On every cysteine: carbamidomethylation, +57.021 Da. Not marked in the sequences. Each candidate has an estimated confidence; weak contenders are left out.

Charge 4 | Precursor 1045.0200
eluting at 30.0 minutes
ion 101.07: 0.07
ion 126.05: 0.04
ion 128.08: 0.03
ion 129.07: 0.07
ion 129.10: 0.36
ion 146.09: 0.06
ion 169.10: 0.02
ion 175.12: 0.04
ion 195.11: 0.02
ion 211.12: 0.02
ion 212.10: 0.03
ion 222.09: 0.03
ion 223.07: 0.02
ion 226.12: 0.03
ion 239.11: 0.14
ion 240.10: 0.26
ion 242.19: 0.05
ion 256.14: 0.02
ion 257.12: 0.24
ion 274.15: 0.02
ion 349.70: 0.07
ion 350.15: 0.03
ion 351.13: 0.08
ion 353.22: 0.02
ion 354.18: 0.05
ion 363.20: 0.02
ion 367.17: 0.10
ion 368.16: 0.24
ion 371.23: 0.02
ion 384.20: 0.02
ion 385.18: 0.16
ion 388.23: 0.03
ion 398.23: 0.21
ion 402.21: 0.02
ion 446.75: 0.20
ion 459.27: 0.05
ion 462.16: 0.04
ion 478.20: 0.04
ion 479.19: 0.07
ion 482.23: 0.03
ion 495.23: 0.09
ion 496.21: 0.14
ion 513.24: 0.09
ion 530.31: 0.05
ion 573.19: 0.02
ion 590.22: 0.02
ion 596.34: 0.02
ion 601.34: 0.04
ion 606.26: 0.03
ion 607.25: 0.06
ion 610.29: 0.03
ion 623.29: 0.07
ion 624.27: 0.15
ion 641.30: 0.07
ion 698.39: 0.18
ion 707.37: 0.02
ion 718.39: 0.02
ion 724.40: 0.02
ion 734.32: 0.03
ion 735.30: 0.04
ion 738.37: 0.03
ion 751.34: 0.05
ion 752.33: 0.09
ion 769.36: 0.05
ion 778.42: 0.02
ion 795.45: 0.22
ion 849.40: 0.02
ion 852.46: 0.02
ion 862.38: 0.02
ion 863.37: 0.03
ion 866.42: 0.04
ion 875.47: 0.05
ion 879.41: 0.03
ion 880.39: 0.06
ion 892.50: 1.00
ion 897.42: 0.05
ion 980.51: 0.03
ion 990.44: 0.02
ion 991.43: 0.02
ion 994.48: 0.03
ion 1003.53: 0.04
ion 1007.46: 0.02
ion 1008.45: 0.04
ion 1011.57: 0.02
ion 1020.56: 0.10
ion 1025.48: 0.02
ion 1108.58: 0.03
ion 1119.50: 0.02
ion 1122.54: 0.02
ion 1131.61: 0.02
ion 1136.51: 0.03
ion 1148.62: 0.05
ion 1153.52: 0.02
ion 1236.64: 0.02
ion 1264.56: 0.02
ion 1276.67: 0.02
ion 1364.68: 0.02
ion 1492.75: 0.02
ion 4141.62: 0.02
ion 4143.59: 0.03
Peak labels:
y1 175.12
y3 388.23
y4 459.27
y5 530.31
y6 601.34
y7 698.39
y7++ 349.70
y8 795.45
y8++ 398.23
y9 892.50
y9++ 446.75
y10 1020.56
y11 1148.62
y12 1276.67
b2 242.19
b5 596.34
b6 724.40
b7 852.46
b8 980.51
b9 1108.58
b10 1236.64
b11 1364.68
b12 1492.75
y8-NH3 778.42
y9-NH3 875.47
y10-NH3 1003.53
b6-NH3 707.37
b12-NH3++ 738.37
b14-NH3++ 866.42
b16-NH3++ 994.48
b18-NH3++ 1122.54
PA internal 169.10
PP internal 195.11
QP internal 226.12
QQ internal 257.12
QQP internal 354.18
PPPA internal 363.20
QQQ internal 385.18
QQQP internal 482.23
QQQQ internal 513.24
immonium Q 101.07
Top candidate: LKPQ[Deamidated]QQQQQQQQQQQQQQQQQQQQQQPPPAAANVR (low); LKPQQ[Deamidated]QQQQQQQQQQQQQQQQQQQQQPPPAAANVR (low)
Too few site-determining ions to place the modification firmly.
Taxon: Homo sapiens
Measured neutral mass: 4176.051 Da

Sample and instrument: This one is from Homo sapiens. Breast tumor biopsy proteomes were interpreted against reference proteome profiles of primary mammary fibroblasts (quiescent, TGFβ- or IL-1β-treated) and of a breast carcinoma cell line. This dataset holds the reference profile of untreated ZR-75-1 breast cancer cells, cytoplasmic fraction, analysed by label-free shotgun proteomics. The sample: strain: ZR-75-1; material: cultured breast cancer cells; health: breast carcinoma cell line; method: label-free LC-MS/MS, Q Exactive. Spectra were acquired by HCD fragmentation.